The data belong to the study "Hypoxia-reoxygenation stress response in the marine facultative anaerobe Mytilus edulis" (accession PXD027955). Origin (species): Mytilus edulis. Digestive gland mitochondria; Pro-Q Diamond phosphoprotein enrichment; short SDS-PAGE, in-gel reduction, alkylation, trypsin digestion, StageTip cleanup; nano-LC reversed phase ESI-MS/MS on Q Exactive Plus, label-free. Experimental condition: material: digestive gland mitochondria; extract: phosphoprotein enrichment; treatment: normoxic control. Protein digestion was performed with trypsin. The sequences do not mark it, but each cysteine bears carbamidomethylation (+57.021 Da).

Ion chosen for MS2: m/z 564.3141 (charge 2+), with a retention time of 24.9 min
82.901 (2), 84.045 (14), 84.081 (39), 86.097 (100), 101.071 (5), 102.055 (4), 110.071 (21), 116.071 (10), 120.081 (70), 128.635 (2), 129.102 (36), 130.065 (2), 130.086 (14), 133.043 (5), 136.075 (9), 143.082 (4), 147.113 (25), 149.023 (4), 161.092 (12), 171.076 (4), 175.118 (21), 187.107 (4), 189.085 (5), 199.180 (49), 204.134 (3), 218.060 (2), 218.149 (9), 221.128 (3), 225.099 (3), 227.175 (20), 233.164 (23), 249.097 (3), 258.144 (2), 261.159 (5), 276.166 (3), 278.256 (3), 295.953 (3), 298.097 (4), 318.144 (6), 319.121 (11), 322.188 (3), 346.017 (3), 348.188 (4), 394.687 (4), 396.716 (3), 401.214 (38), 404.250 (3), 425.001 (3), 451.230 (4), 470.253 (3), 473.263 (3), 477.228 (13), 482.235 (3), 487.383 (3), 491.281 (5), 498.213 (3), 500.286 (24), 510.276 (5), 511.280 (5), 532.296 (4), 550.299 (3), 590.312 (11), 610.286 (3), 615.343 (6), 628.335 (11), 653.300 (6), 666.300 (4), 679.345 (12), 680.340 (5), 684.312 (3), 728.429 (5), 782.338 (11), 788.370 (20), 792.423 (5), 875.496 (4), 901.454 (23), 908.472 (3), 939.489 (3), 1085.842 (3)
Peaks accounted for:
147.11 → y1+
218.15 → y2+
404.25 → y4+
491.28 → y5+
628.34 → y6+
788.37 → y7+
394.69 → y7++
901.45 → y8+
451.23 → y8++
227.18 → b2+
500.29 → b4+
129.10 → y1-H2O+
130.09 → y1-NH3+
199.18 → a2+
258.14 → int. SVA
498.21 → int. ICHS
84.08 → immonium K-NH3
86.10 → immonium L/I
110.07 → immonium H
133.04 → immonium C(cam)
ID: IIICHSSVAK
Assignment confidence: confident
Elemental formula: C49H86N14O14S; Precursor mass error: -2.9 ppm; Explained intensity: 50%; Bonds covered: 7 of 9; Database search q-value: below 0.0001; Measured neutral mass: 1126.614 Da